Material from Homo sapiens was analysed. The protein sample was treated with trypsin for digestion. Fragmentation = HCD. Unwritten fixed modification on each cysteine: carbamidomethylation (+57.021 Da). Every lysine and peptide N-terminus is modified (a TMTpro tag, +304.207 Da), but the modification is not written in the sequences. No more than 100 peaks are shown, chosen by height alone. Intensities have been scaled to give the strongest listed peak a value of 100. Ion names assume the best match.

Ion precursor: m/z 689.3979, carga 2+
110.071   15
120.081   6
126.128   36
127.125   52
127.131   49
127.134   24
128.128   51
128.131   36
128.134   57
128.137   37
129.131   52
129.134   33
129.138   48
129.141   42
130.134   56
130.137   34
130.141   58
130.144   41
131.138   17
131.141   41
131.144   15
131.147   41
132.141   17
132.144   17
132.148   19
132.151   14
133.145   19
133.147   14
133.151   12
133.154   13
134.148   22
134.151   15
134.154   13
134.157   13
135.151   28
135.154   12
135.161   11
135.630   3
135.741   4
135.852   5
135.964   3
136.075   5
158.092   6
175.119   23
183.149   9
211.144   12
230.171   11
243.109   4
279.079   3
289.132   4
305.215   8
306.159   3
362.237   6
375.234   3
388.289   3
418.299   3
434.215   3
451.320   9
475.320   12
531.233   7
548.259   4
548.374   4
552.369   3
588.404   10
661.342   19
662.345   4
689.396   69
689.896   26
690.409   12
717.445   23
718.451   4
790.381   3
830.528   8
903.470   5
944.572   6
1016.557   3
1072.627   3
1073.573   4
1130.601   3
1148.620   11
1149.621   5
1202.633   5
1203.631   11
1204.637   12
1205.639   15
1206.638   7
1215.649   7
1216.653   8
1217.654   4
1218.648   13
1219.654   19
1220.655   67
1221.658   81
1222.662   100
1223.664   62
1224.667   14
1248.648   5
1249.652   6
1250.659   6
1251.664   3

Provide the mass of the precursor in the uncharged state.
1376.781 Da, i.e. (m/z − 1.00728) × 2.

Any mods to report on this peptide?
No, nothing to report.

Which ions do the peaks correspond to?
126.128 -> reporter | 127.125 -> reporter | 127.131 -> reporter | 127.134 -> reporter | 128.128 -> reporter | 128.131 -> reporter | 128.134 -> reporter | 128.137 -> reporter | 129.131 -> reporter | 129.134 -> reporter | 129.138 -> reporter | 129.141 -> reporter | 130.134 -> reporter | 130.137 -> reporter | 130.141 -> reporter | 130.144 -> reporter | 131.138 -> reporter | 131.141 -> reporter | 131.144 -> reporter | 131.147 -> reporter | 132.141 -> reporter | 132.144 -> reporter | 132.148 -> reporter | 132.151 -> reporter | 133.145 -> reporter | 133.147 -> reporter | 133.151 -> reporter | 133.154 -> reporter | 134.148 -> reporter | 134.151 -> reporter | 134.154 -> reporter | 134.157 -> reporter | 135.151 -> reporter | 135.154 -> reporter | 135.161 -> reporter | 158.092 -> y1-NH3+ | 175.119 -> y1+ | 289.132 -> y2-NH3+ | 305.215 -> tag ion | 306.159 -> y2+ | 362.237 -> b1+ | 434.215 -> y3+ | 475.320 -> b2+ | 531.233 -> y4-NH3+ | 548.259 -> y4+ | 588.404 -> b3+ | 661.342 -> y5+ | 662.345 -> y5+ iso1 | 689.396 -> precursor++ | 689.896 -> precursor++ iso1 | 717.445 -> b4+ | 718.451 -> b4+ iso1 | 790.381 -> y6+ | 830.528 -> b5+ | 903.470 -> y7+ | 944.572 -> b6+ | 1016.557 -> y8+ | 1072.627 -> b7+

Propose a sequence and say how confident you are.
GLLELNQMR
Estimated confidence: 99%

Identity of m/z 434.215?
Peak at m/z 434.215, assigned y3+: the last 3 residues (QMR), charge 1+.